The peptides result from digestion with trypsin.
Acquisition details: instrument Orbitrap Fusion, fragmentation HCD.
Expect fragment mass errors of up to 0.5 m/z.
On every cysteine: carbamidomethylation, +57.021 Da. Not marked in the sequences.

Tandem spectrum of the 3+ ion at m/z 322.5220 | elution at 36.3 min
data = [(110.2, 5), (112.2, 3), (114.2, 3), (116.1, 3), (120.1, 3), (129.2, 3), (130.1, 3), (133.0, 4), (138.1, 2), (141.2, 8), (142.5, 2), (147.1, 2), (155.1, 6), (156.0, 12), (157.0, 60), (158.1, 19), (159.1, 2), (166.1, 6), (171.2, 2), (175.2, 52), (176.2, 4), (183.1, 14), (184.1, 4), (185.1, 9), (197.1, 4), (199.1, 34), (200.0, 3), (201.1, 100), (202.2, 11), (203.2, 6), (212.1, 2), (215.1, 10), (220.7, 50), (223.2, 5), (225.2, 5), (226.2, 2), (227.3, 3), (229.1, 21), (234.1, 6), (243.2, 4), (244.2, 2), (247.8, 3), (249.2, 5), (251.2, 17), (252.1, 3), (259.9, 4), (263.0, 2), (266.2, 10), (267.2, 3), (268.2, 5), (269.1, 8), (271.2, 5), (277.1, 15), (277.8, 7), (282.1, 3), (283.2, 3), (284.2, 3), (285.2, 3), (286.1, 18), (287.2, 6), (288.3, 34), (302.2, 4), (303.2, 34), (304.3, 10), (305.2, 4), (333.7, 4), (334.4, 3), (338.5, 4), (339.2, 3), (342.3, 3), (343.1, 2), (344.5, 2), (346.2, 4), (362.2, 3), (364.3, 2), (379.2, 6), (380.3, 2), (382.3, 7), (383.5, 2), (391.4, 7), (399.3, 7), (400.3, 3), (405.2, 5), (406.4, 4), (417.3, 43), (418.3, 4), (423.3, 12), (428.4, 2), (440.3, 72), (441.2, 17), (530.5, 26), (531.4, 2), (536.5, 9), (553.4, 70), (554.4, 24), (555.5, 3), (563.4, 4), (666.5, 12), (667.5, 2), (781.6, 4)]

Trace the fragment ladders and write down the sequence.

A neutral mass of 964.544 Da follows from the precursor at m/z 322.5220 with charge 3+.

y ions, from the C-terminus, starting at water plus a proton (19.018):
y1 175.2: +156.2 = R
y2 303.2: +128.0 = K/Q
y3 440.3: +137.1 = H
y4 553.4: +113.1 = L/I
y5 666.5: +113.1 = L/I
What is left from the last y ion to MH+: 299.1 = a gap (could be L/I + W, in either order)

That gives [gap 299.1]LLH(K/Q)R; these steps do not settle the rest. Any L could be I.

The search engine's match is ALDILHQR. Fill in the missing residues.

299.1 = ALD (calculated 299.148)
Peptide mass: 964.545 Da (calculated).

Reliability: 0.99
Marked peaks:
| m/z | ion |
|---|---|
| 175.2 | y1+ |
| 185.1 | b2+ or y4+++ |
| 220.7 | y3++ |
| 277.1 | y4++ |
| 286.1 | y2-NH3+ |
| 303.2 | y2+ |
| 423.3 | y3-NH3+ |
| 440.3 | y3+ |
| 441.2 | y3+ 13C |
| 553.4 | y4+ |
| 554.4 | y4+ 13C |
| 666.5 | y5+ |
| 667.5 | y5+ 13C |